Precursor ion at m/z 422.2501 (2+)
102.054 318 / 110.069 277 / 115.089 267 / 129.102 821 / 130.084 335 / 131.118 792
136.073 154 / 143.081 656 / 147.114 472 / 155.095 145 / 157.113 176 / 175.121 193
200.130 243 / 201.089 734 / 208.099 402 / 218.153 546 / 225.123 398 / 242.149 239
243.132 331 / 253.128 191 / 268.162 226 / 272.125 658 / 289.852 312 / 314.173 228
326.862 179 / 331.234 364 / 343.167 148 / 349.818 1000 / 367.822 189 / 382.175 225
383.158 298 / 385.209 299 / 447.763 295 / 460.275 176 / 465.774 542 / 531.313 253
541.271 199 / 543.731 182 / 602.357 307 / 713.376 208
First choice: LQAAELAK (0.99)
Modified residues: none | Elemental formula: C37H66N10O12 | Precursor error: -0.6 ppm | Share of listed intensity explained: 40% | Bond coverage: 6 of 7 | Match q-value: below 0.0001 | Protein match: Phenylalanine--tRNA ligase beta subunit (pheT, Q8NQN6) | Position in protein: 819-826 | Organism: Corynebacterium glutamicum
Fragment matches: imm. E at 102.054, y1-H2O at 129.102, y1-NH3 at 130.084, y1 at 147.114, y2 at 218.153, b2-NH3 at 225.123, b2 at 242.149, int AAE at 272.125, int AEL at 314.173, y3 at 331.234, int AAEL at 385.209, y4 at 460.275, y5 at 531.313, y6 at 602.357, y7-NH3 at 713.376

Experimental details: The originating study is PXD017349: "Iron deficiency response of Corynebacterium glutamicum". Sample origin: Corynebacterium glutamicum ATCC 13032. The study examines how the soil bacterium Corynebacterium glutamicum adjusts its proteome to iron limitation during growth in glucose minimal medium. Wild-type cells were grown with regular (36 µM) or low (1 µM) iron in biological triplicates, with technical replicates, and harvested in late exponential phase. They were analysed by shotgun nanoLC-MS/MS and SWATH-MS quantification. Cells disrupted by bead beating; soluble proteins digested in solution with trypsin; ultrafiltered through a 10 kDa filter; nanoLC-MS/MS shotgun (DDA) and SWATH-MS on a TripleTOF 6600. Recorded for this sample: strain: ATCC 13032; genotype: wild type; material: cells; medium: glucose minimal medium; time: late exponential phase; treatment: regular iron; dose: 36 µM iron. Proteins were digested with trypsin. The mass spectrometer used for acquisition was TripleTOF 6600.